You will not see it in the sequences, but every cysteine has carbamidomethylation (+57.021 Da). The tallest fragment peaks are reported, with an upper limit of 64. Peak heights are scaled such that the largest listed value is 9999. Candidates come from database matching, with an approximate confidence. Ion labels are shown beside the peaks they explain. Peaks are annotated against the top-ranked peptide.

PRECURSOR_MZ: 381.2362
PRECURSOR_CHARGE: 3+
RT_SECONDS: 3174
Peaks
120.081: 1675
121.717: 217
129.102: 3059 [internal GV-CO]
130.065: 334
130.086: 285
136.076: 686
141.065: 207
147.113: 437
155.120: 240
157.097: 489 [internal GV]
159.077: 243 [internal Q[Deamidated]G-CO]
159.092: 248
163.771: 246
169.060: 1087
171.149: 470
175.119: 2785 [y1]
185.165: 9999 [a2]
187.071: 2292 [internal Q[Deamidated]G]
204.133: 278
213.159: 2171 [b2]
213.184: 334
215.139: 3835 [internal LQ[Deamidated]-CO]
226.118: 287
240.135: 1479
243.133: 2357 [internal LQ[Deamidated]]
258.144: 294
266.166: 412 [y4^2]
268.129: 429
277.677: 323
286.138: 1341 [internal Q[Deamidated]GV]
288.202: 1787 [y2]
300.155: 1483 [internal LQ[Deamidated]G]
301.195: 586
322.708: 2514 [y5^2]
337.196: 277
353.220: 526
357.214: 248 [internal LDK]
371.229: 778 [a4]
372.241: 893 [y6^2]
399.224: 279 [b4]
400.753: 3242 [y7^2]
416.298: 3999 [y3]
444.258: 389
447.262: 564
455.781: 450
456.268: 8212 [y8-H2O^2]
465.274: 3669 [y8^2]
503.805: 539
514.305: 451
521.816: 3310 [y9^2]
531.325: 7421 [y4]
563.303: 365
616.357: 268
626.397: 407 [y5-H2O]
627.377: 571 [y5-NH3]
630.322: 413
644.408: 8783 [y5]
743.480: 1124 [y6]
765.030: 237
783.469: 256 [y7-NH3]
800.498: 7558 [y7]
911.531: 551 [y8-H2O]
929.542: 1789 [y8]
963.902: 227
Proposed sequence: VLQ[Deamidated]GVLDKIR
Reliability: 0.99
Mods: deamidation on Q3
Formula: C51H92N14O15
Precursor error: +0.1 ppm
Share of listed intensity explained: 86%
Bond coverage: 9 of 9
Source protein: Fibrinogen beta chain (fgb, A0A8C4DSN1)
Position in protein: 200-209
Organism: Dicentrarchus labrax
Precursor neutral mass: 1140.687 Da

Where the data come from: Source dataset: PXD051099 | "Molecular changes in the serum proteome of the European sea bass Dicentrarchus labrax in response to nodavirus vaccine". The biological source of the sample is Dicentrarchus labrax. Experimental condition: material: blood serum. Proteins were digested with trypsin. Measured on Orbitrap Exploris 480.